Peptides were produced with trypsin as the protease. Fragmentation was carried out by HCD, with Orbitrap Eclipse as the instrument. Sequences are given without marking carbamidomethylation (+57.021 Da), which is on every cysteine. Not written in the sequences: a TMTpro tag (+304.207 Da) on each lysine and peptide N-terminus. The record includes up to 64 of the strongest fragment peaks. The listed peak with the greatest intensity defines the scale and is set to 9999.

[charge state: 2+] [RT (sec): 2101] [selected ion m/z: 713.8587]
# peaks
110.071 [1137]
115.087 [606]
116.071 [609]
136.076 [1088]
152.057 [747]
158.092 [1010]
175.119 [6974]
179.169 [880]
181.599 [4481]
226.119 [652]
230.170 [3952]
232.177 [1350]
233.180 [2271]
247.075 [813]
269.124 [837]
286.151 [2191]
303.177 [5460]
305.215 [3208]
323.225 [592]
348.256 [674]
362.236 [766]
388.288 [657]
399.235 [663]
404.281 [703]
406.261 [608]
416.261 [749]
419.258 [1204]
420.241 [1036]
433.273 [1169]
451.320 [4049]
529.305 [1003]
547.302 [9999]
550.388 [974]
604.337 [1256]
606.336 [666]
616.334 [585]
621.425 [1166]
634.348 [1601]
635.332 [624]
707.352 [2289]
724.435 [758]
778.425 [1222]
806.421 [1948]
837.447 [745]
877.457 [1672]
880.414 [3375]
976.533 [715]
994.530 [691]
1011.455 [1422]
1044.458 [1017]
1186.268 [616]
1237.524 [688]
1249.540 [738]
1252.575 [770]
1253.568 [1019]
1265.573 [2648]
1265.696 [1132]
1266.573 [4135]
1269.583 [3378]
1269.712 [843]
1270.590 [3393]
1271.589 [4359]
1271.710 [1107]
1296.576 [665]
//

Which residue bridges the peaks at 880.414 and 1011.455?
Gap 131.041: methionine (M), residue mass 131.040.

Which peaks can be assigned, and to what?
158.092 y1-NH3+ | 175.119 y1+ | 286.151 y2-NH3+ | 303.177 y2+ | 305.215 cleaved tag | 362.236 b1+ | 399.235 y3-NH3+ | 416.261 y3+ | 419.258 b2+ | 547.302 y4+ | 616.334 b4-H2O+ | 634.348 b4+ | 880.414 b6+ | 1011.455 b7+

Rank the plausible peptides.
GGSQMDMLQR (secure, 99%)

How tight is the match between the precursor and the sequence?
Calculation gives m/z 713.8587, hence an error of 0.0 ppm.

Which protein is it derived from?
Utrophin (Utrn, E9Q6R7), residues 1413 to 1422.